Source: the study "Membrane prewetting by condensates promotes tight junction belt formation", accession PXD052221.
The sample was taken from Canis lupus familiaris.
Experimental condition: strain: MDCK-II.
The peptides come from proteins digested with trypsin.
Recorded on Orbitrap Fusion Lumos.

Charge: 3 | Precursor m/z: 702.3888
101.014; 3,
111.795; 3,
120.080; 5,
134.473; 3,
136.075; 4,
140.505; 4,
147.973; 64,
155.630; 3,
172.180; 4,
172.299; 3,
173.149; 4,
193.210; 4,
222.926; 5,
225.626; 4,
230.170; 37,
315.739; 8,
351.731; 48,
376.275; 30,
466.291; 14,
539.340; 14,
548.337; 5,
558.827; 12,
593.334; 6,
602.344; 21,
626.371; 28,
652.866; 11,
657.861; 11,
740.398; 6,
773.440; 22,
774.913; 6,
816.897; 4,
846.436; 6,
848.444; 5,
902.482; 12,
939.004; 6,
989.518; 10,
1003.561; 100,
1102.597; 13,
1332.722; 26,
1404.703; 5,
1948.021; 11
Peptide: (tmt)-K(tmt)DWDLSEFSYK(tmt), probability 99%
PTMs: a TMT 6/10/11-plex tag on the N-terminus, a TMT 6/10/11-plex tag on K1 and a TMT 6/10/11-plex tag on K11
Precursor mass error: -0.2 ppm
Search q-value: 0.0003
Observed mass: 2104.145 Da
Ions assigned:
- y1, 376.275
- y2, 539.340
- y3, 626.371
- y4, 773.440
- y5, 902.482
- y6, 989.518
- y7, 1102.597
- b2^2+, 351.731
- b4, 1003.561
- b5^2+, 558.827
- b6^2+, 602.344
- b7, 1332.722
- b8^2+, 740.398
- b6-H2O^2+, 593.334
- b7-H2O^2+, 657.861
- b9-H2O^2+, 774.913
- imm(F), 120.080
- imm(Y), 136.075
- whole tag, 230.170